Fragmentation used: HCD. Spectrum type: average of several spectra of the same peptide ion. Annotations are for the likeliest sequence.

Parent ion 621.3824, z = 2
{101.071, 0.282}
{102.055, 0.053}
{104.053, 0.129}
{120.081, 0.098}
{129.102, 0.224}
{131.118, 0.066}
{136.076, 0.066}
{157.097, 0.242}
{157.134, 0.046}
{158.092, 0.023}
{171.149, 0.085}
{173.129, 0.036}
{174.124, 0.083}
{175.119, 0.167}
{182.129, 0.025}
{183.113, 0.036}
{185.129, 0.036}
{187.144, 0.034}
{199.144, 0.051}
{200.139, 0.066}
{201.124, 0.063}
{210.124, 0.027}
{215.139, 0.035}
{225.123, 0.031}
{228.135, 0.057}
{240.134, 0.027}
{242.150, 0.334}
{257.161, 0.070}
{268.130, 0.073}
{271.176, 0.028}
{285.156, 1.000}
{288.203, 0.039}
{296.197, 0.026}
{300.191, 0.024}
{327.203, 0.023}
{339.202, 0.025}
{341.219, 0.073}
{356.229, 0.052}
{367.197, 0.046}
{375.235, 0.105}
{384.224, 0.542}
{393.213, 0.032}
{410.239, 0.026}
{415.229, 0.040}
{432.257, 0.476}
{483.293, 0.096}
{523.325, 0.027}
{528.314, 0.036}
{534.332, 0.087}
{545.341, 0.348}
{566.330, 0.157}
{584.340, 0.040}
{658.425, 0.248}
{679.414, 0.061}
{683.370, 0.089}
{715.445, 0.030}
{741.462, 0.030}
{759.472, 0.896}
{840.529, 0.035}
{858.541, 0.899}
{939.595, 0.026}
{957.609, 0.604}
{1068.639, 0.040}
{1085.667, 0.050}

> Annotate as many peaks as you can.
175.119 [y(1)], 288.203 [y(2)], 375.235 [y(3)], 432.257 [y(4)], 545.341 [y(5)], 658.425 [y(6)], 759.472 [y(7)], 858.541 [y(8)], 957.609 [y(9)], 1085.667 [y(10)], 157.097 [b(1)], 285.156 [b(2)], 384.224 [b(3)], 483.293 [b(4)], 584.340 [b(5)], 158.092 [y(1)-NH3], 271.176 [y(2)-NH3], 415.229 [y(4)-NH3], 528.314 [y(5)-NH3], 741.462 [y(7)-H2O], 840.529 [y(8)-H2O], 939.595 [y(9)-H2O], 1068.639 [y(10)-NH3], 534.332 [y(10)-H2O^2], 268.130 [b(2)-NH3], 367.197 [b(3)-NH3], 566.330 [b(5)-H2O], 679.414 [b(6)-H2O], 129.102 [a(1)], 257.161 [a(2)], 356.229 [a(3)], 171.149 [int. VV-CO], 173.129 [int. VT-CO], 183.113 [int. VT-H2O], 187.144 [int. TL-CO], 199.144 [int. VV], 200.139 [int. QV-CO], 201.124 [int. VT], 215.139 [int. TL], 228.135 [int. QV], 300.191 [int. VVT], 327.203 [int. QVV], 101.071 [Q immonium]

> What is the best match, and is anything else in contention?
* (+43.01)-LQVVTLLGSLR - 99%

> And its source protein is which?
Quinone reductase (chrR, P0AGE6), residues 5 to 15.

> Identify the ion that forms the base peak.
Peak m/z 285.156 -> b(2): the first 2 residues (LQ), charge 1+.